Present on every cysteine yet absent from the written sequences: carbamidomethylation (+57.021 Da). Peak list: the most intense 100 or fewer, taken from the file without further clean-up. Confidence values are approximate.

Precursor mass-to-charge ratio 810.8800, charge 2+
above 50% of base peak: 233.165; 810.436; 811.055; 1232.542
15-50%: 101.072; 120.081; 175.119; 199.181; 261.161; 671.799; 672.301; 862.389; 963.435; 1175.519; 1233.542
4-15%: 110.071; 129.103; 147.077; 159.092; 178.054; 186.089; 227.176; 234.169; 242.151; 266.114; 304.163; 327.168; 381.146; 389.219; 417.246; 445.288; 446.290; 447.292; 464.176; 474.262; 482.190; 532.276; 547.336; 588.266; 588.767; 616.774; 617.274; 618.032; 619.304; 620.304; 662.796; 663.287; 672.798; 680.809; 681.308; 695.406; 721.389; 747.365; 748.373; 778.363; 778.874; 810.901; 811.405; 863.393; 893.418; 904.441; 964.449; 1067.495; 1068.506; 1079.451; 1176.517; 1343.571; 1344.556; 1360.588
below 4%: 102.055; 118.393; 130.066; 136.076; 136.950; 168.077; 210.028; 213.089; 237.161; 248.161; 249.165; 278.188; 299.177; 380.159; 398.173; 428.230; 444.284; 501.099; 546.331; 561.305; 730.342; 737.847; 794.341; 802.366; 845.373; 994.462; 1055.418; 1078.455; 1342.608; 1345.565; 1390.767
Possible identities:
1. FLQGPDTDQSDIER [99%]
Modified residues: none | Calculated monoisotopic mass: 1619.7427 Da | Precursor error: +1.7 ppm | Explained intensity: 58% | Cleavages seen: 12 of 13 | Measured neutral mass: 1619.745 Da | Order taken from the database: F1-L2
Peak assignments: immonium Q at 101.072; immonium E at 102.055; immonium F at 120.081; y1 at 175.119; int. QG at 186.089; int. PD at 213.089; a2 at 233.165; a2 M+1 at 234.169; int. LQ at 242.151; b2 at 261.161; y2 at 304.163; b3 at 389.219; y3 at 417.246; b4-H2O at 428.230; y4 at 532.276; y10(2+) at 588.266; y10(2+) M+1 at 588.767; y11(2+) at 616.774; y11(2+) M+1 at 617.274; y5 at 619.304; y5 M+1 at 620.304; y12-H2O(2+) at 671.799; y12-H2O(2+) M+1 at 672.301; y12-H2O(2+) M+2 at 672.798; y12(2+) at 680.809; y12(2+) M+1 at 681.308; y6-NH3 at 730.342; y6 at 747.365; y6 M+1 at 748.373; p-NH3(2+) at 802.366; y7-NH3 at 845.373; y7 at 862.389; y7 M+1 at 863.393; y8 at 963.435; y9 at 1078.455; y9 M+1 at 1079.451; y10 at 1175.519; y10 M+1 at 1176.517; y11 at 1232.542; y11 M+1 at 1233.542; y12-H2O at 1342.608; y12-NH3 at 1343.571; y12 at 1360.588

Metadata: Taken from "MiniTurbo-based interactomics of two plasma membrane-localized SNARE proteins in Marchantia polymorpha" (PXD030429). Derived from Marchantia polymorpha. The peptides result from digestion with trypsin. Acquired on Q Exactive with HCD.